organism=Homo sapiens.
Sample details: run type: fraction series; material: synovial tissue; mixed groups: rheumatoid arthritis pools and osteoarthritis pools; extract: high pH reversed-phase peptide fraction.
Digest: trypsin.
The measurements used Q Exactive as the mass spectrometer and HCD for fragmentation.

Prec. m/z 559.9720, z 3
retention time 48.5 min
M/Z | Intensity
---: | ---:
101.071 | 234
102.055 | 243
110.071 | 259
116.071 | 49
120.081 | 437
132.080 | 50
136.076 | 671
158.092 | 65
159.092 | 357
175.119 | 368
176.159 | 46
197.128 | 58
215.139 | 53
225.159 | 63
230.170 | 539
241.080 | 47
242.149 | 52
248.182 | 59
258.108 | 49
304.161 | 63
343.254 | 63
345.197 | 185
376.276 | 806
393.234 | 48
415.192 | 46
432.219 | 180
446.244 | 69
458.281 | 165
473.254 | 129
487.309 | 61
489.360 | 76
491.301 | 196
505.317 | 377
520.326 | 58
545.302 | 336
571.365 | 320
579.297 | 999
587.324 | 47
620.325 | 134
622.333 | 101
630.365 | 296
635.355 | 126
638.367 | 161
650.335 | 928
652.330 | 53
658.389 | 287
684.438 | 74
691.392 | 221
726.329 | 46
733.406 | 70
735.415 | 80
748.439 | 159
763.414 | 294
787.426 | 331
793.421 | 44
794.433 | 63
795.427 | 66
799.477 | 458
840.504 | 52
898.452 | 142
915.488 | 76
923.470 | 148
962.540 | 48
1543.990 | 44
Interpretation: [TMT6plex]-YADALQEIIQER (confidence 99%)
Mods: a TMT 6/10/11-plex tag on the N-terminus
Monoisotopic mass: 1676.8936 Da
Mass error: +0.3 ppm
Matched intensity: 46%
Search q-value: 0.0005
Protein: Sulfide:quinone oxidoreductase, mitochondrial (SQOR, Q9Y6N5)
Species: Homo sapiens
Precursor neutral mass: 1676.894 Da
Residues whose order the peaks leave open: A2-D3
Marked peaks: 101.071 -> immonium Q | 102.055 -> immonium E | 136.076 -> immonium Y | 158.092 -> y1-NH3 | 175.119 -> y1 | 230.170 -> cleaved tag | 258.108 -> internal ADA | 304.161 -> y2 | 393.234 -> b1 | 415.192 -> y3-NH3 | 432.219 -> y3 | 545.302 -> y4 | 579.297 -> b3 | 650.335 -> b4 | 658.389 -> y5 | 763.414 -> b5 | 787.426 -> y6 | 915.488 -> y7